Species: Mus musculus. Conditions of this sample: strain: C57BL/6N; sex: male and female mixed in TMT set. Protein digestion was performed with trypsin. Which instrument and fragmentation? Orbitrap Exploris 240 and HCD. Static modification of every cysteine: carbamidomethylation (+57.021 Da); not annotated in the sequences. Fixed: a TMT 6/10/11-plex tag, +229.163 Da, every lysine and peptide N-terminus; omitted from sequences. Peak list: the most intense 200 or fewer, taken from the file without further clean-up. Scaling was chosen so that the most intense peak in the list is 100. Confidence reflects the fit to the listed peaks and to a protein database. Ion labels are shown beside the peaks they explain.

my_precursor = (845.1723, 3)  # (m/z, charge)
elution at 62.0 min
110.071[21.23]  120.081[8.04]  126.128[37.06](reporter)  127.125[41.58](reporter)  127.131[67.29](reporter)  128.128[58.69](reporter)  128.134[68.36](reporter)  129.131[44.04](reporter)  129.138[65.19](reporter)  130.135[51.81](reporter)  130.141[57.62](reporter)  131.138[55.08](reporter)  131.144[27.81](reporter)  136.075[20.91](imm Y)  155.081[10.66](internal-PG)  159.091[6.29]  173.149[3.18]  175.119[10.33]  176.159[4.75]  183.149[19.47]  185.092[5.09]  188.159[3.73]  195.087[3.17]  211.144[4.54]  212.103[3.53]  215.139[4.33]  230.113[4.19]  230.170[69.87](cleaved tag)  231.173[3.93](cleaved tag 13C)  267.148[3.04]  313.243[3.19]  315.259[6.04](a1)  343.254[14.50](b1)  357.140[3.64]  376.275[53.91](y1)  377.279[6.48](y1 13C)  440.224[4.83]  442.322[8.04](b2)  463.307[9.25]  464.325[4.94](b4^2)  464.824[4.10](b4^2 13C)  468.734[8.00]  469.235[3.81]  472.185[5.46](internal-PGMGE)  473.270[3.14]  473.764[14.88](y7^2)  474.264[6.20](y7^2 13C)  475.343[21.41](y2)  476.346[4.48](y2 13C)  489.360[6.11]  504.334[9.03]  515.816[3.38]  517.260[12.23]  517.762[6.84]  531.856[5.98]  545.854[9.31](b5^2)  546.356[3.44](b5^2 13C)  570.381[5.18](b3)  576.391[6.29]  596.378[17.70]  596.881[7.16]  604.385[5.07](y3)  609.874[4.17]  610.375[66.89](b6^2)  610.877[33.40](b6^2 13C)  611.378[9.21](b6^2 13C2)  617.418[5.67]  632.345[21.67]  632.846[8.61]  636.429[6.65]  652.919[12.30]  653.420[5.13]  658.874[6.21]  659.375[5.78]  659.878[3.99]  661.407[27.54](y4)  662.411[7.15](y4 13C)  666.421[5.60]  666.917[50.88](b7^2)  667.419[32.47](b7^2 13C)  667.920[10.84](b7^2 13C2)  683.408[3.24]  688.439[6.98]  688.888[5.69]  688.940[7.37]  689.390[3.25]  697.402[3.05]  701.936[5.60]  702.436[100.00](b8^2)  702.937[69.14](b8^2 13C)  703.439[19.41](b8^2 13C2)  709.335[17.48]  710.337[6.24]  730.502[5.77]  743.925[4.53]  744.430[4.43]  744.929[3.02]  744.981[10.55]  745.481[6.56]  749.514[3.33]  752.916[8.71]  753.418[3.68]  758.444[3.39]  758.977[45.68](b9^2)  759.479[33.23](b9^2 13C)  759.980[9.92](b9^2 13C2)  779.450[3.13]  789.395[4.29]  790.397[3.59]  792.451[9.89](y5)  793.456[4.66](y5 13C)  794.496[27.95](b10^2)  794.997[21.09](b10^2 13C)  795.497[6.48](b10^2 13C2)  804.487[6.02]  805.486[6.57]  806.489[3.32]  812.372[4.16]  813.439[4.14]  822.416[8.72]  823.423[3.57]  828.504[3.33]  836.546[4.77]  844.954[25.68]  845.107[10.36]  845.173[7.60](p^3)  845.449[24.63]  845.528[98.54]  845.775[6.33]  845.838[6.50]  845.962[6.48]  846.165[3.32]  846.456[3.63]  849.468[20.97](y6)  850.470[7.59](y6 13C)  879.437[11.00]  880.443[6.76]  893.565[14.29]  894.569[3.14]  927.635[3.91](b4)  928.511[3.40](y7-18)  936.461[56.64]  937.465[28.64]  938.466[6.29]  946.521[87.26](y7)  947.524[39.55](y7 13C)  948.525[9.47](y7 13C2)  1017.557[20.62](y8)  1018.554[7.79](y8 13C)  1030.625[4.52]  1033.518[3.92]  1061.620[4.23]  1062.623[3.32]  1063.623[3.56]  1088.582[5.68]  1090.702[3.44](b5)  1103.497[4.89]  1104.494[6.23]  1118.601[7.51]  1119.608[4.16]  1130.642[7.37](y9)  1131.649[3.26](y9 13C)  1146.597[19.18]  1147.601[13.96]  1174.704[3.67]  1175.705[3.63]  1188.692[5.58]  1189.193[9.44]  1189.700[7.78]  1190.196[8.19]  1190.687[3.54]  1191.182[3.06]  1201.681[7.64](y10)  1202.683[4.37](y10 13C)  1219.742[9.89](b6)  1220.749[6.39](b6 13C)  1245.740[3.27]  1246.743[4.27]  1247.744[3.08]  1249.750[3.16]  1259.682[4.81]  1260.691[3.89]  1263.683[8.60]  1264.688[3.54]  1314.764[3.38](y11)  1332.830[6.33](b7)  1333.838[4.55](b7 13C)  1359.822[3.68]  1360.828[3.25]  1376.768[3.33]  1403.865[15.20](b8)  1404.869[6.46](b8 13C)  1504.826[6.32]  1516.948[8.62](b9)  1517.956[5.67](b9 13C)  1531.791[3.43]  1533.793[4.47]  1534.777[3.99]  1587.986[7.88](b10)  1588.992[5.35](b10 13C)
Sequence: LVQKYEIALAPGMGEVK
P(correct): 0.99
Calculated monoisotopic mass: 2532.4958 Da; Error: -0.3 ppm; Share of listed intensity explained: 64%; Backbone bonds with an ion: 16 of 16; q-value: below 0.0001; Protein match: Sterol 26-hydroxylase, mitochondrial (Cyp27a1, Q9DBG1)
Probably mixed in: LKGEMMDLQHGSLFLK/3 at m/z 845.49, with y2 489.360, y3 636.429, y4 749.514, y5 836.546, y6 893.565, y7 1030.625, b7 1263.683, b8 1376.768, b9 1504.826